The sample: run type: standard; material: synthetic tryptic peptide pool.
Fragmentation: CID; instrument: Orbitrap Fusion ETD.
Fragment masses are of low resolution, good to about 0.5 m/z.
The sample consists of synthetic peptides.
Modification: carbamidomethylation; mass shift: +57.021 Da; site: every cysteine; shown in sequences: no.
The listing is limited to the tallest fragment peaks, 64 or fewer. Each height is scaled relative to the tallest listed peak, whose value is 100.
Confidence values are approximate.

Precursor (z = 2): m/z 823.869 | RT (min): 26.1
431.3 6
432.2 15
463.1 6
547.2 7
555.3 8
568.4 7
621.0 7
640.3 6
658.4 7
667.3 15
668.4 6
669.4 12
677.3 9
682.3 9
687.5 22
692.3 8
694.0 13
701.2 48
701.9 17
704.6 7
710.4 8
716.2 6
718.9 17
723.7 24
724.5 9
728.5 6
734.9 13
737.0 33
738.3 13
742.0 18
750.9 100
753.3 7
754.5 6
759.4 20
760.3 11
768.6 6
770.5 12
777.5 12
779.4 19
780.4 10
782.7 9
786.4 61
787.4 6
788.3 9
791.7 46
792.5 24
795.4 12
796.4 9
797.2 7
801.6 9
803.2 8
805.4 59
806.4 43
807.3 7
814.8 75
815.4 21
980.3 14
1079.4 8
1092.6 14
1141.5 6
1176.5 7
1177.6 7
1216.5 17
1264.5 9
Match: YPAVHVYM[Oxidation]DGDHVAG (prob. 0.99)
Molecular formula: C73H103N19O23S | Intensity explained: 38% | Cleavages seen: 10 of 14 | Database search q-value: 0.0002 | Neutral mass: 1645.723 Da | Specificity: one end was not made by the enzyme
Peak annotations: 555.3 y6+, 980.3 y9+, 1079.4 y10+, 1216.5 y11+, 658.4 y12++, 694.0 y13++, 431.3 b4+, 568.4 b5+, 667.3 b6+, 1092.6 b9+, 1264.5 b11+, 701.2 b12++, 750.9 b13++, 786.4 b14++, 814.8 p-H2O++, 668.4 b6+ isotope